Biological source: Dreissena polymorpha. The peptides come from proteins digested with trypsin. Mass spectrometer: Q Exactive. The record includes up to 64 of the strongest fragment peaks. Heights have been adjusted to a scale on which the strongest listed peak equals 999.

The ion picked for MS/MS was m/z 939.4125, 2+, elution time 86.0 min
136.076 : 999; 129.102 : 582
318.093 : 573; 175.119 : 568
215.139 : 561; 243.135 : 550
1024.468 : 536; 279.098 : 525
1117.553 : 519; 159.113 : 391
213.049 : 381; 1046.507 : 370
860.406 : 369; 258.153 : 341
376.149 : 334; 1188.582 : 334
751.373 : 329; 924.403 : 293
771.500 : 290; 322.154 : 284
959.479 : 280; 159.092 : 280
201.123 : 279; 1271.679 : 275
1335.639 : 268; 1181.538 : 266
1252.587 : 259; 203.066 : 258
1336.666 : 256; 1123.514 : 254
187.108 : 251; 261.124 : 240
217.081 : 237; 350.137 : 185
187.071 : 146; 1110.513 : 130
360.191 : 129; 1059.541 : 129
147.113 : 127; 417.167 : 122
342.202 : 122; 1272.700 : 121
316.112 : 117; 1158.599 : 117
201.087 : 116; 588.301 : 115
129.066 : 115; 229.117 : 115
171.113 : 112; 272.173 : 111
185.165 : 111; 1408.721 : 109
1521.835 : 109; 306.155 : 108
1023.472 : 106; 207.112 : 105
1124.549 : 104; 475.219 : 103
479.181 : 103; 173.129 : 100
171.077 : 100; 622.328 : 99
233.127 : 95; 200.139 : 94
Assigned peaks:
- immonium Y, 136.08
- immonium W, 159.09
- y1, 175.12
- b2, 279.10
- int(DAE), 316.11
- y2, 322.15
- b3, 350.14
- b4, 479.18
- y7-CH4SO, 860.41
- y7, 924.40
- y8-CH4SO, 959.48
- y8, 1023.47
- y9-CH4SO, 1046.51
- y9, 1110.51
- y10-CH4SO, 1117.55
- y10, 1181.54
- y11-CH4SO, 1188.58
- y11, 1252.59
Best hit: YDAEFAASVMAWVDM[+15.9949]R
How sure: 75%
Other candidates: YDAEFAASVM[+15.9949]AWVDMR - 25%
The doubt is over which residue is modified.
From protein: Transgelin (DPMN_050046, A0A9D4CG07)
Location: 22-37
Taxon: Dreissena polymorpha
Neutral mass: 1876.810 Da